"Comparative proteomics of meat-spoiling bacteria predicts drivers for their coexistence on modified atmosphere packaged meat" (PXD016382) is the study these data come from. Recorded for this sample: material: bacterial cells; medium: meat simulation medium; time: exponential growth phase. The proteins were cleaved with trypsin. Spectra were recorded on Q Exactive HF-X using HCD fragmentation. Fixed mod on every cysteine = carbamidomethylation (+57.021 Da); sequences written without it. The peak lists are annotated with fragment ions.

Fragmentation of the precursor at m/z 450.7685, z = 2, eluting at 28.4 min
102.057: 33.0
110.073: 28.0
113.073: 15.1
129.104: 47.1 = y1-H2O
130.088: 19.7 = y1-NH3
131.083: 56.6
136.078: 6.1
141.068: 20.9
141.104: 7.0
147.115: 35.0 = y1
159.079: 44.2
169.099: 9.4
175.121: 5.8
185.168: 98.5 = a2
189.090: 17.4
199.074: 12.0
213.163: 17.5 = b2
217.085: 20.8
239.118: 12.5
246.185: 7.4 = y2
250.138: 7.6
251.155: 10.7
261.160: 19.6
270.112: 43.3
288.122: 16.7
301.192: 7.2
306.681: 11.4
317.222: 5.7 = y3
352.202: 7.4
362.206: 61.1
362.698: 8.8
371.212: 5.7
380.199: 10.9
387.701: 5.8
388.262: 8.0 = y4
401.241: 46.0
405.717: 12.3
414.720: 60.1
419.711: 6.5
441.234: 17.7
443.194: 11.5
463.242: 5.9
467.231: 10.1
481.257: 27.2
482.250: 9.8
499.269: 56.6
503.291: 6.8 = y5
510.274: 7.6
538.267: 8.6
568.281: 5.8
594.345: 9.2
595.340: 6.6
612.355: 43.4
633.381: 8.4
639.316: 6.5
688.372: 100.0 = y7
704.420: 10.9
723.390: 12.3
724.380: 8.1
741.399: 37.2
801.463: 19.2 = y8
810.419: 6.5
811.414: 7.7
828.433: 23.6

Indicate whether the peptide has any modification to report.
Modifications to report: none.

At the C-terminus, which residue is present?
That is lysine (K).

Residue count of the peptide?
It has 9 residues.

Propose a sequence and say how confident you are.
VIGQDAAVK 0.99

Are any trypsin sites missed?
None were missed.